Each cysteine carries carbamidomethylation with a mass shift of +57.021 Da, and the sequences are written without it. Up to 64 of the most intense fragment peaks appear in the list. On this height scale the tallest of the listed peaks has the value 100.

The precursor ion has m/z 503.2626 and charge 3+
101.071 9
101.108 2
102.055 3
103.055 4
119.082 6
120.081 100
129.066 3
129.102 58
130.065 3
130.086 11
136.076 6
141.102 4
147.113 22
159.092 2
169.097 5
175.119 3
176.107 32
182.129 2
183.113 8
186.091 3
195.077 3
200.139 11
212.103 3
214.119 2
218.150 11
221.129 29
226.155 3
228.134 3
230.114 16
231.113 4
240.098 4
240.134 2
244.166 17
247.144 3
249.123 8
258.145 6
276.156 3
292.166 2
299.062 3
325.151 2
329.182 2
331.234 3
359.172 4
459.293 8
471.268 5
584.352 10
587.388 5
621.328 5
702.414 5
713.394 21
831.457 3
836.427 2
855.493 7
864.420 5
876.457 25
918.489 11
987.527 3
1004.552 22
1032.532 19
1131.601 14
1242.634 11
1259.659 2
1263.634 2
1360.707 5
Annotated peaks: 147.11 is y(1), 218.15 is y(2), 331.23 is y(3), 459.29 is y(5), 587.39 is y(6), 702.41 is y(7), 831.46 is y(8), 918.49 is y(9), 1032.53 is y(10), 1131.60 is y(11), 1259.66 is y(12), 1360.71 is y(13), 249.12 is b(2), 129.10 is y(1)-H2O, 130.09 is y(1)-NH3, 200.14 is y(2)-H2O, 1242.63 is y(12)-NH3, 621.33 is y(12)-H2O++, 231.11 is b(2)-H2O, 359.17 is b(3)-H2O, 221.13 is a(2), 129.07 is internal GA, 212.10 is internal TQ-H2O, 214.12 is internal VN, 228.13 is internal QV, 230.11 is internal TQ, 329.18 is internal TQV, 101.07 is imm Q, 101.11 is imm K, 102.06 is imm E, 120.08 is imm F
Candidates:
1) FTQVNSEDKGALAK, firm
Chemical formula: C65H106N18O23; Calculated mass: 1506.7678 Da; Mass error: -1.2 ppm; Cleavages seen: 12 of 13; Protein: Large ribosomal subunit protein eL8 (Rpl7a, P12970); Protein's organism: Mus musculus; Measured neutral mass: 1506.766 Da; Order taken from the database: G10-A11

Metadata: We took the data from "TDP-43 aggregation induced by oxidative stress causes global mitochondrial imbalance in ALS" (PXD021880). Sample organism: Mus musculus. enzyme=trypsin. Acquisition instrument: Q Exactive HF. Fragments with a clear isotope pattern were recalculated as singly charged ions.